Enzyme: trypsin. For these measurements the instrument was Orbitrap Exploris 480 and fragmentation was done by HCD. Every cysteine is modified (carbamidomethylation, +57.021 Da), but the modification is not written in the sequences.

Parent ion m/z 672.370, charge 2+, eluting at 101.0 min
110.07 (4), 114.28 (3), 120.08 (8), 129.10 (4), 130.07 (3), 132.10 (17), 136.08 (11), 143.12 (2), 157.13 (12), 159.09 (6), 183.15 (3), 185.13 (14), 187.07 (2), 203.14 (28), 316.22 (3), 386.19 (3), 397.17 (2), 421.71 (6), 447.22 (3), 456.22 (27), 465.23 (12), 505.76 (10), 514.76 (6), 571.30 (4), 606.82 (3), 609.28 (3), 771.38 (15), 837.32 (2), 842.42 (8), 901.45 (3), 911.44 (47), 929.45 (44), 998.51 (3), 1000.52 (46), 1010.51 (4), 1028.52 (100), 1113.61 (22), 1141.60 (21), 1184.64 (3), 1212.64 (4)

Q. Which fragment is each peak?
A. {"y1 +L": 132.10, "y2 +A": 203.14, "y3 +I": 316.22, "b7": 771.38, "b7++": 386.19, "b8 +A": 842.42, "b8++": 421.71, "b9 +S": 929.45, "b9++": 465.23, "b10 +V": 1028.52, "b10++": 514.76, "b11 +I": 1141.60, "b11++": 571.30, "b12 +A": 1212.64, "b12++": 606.82, "y2-H2O": 185.13, "b9-H2O": 911.44, "b9-H2O++": 456.22, "b10-H2O": 1010.51, "b10-H2O++": 505.76, "a9": 901.45, "a10": 1000.52, "a11": 1113.61, "a12": 1184.64, "internal-DA": 187.07, "imm(F)": 120.08}

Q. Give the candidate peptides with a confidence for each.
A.
1. RPPTFGDASVIAL - near certain, 99%

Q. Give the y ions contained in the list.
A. y1, y2 and y3.

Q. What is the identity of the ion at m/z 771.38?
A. The m/z 771.38 peak is b7, meaning the first 7 residues (RPPTFGD), charge 1+.

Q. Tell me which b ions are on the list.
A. b7, b8, b9, b10, b11 and b12.

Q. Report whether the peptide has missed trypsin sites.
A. No missed sites.